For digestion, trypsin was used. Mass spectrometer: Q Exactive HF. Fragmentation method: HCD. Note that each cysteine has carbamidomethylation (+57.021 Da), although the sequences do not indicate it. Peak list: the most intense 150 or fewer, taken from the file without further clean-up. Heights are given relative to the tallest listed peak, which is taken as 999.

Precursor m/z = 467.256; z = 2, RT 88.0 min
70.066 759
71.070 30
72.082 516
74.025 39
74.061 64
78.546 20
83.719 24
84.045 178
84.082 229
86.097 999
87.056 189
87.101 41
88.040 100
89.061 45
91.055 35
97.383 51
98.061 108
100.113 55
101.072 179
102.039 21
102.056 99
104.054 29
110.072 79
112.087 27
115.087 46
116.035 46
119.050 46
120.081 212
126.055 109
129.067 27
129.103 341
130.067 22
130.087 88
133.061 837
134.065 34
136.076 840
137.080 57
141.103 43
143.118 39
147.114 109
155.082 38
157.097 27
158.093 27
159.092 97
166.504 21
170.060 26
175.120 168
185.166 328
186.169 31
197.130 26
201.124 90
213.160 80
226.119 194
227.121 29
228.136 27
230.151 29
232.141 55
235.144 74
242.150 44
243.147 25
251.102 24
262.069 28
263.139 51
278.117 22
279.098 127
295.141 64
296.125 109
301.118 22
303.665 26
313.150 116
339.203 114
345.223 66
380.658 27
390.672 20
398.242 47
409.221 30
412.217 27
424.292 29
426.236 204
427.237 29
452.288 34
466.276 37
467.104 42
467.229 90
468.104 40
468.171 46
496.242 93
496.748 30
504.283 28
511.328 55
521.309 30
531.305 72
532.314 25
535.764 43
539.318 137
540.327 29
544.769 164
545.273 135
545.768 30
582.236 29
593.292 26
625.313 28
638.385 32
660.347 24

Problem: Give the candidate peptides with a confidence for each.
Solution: SPQLLVYN
Confidence: 95%

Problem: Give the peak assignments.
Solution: 70.066 -> P immonium, 71.070 -> P immonium 13C, 72.082 -> V immonium, 84.045 -> Q-NH3 immonium, 86.097 -> L/I immonium, 87.056 -> N immonium, 87.101 -> L/I immonium 13C, 101.072 -> Q immonium, 116.035 -> y1-NH3, 133.061 -> y1, 134.065 -> y1 13C, 136.076 -> Y immonium, 137.080 -> Y immonium 13C, 157.097 -> a2, 185.166 -> internal-LV-CO, 186.169 -> internal-LV-CO 13C, 213.160 -> internal-LV, 226.119 -> internal-PQ, 227.121 -> internal-PQ 13C, 235.144 -> internal-VY-CO, 242.150 -> internal-QL, 263.139 -> internal-VY, 279.098 -> y2-NH3, 295.141 -> b3-H2O, 296.125 -> y2, 313.150 -> b3, 339.203 -> internal-PQL, 398.242 -> a4, 426.236 -> b4, 427.237 -> b4 13C, 452.288 -> internal-PQLL, 511.328 -> a5, 521.309 -> b5-H2O, 539.318 -> b5, 638.385 -> b6

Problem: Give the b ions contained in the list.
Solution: b3, b4, b5 and b6.